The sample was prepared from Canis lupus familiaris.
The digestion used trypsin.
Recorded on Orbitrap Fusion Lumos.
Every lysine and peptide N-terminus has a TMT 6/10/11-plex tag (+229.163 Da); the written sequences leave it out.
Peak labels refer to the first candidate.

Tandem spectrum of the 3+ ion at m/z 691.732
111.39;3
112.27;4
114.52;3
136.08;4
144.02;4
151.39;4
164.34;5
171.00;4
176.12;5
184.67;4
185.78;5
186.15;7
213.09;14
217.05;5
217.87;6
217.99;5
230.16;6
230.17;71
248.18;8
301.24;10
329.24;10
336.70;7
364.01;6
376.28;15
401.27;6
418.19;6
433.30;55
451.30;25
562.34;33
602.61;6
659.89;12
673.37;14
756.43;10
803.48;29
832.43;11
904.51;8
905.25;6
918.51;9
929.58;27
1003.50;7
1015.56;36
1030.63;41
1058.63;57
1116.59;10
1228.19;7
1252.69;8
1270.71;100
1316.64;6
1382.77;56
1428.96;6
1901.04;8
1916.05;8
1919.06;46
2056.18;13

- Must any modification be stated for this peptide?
  Nope.

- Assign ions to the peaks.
  376.28 y(1), 433.30 y(2), 562.34 y(3), 803.48 y(5), 918.51 y(6), 1015.56 y(7), 329.24 b(1), 929.58 b(4), 1058.63 b(5), 1270.71 b(7), 756.43 b(9)++, 673.37 y(4)-NH3, 336.70 y(4)-H2O++, 1252.69 b(7)-H2O, 301.24 a(1), 1030.63 a(5), 213.09 internal PD, 230.17 intact tag

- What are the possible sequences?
  VKNEEPDIQEGK
Probability: 0.99